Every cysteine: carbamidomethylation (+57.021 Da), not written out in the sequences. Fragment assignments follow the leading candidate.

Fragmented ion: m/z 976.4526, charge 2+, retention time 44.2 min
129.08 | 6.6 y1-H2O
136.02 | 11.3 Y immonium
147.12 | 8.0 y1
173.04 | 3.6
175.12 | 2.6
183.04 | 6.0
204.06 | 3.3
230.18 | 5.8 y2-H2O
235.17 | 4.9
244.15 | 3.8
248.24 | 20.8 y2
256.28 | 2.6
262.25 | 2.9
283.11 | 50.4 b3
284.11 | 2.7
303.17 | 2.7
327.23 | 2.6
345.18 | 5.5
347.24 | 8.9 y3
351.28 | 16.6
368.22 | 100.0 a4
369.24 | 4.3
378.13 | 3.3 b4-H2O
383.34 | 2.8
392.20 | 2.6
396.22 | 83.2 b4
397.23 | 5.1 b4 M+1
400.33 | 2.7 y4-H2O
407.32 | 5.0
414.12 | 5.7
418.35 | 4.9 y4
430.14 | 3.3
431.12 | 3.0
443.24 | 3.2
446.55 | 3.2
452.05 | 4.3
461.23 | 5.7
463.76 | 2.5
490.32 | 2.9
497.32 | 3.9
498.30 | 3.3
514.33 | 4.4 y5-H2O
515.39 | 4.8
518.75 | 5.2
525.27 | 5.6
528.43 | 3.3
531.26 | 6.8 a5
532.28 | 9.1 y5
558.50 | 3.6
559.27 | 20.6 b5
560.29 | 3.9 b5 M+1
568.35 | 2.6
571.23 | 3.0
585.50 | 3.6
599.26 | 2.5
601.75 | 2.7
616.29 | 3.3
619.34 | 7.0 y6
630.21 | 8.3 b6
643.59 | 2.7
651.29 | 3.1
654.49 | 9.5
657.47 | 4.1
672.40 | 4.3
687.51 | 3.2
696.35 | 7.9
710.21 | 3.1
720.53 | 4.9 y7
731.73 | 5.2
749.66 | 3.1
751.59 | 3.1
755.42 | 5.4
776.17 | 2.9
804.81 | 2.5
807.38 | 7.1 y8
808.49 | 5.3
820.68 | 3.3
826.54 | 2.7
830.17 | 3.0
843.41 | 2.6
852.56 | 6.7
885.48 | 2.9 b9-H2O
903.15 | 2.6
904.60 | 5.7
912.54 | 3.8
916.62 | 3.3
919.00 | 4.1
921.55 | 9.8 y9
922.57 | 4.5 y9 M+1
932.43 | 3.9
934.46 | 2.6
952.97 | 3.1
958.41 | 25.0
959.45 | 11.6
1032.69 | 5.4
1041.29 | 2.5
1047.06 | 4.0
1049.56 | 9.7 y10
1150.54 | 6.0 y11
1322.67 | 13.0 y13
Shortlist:
1. (-17.03)-QGNIYAGDTQNSTSNAVTK: 99%
PTMs: cyclisation to pyroglutamate on the N-terminus | Molecular formula: C80H126N24O33 | Precursor error: -0.6 ppm | Intensity explained: 58% | Bonds covered: 15 of 18 | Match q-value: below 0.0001

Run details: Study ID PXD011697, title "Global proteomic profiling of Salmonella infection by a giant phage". The peptides come from proteins digested with trypsin. Instrument used: Orbitrap Fusion Lumos. Fragment masses are of low resolution, good to about 0.5 m/z.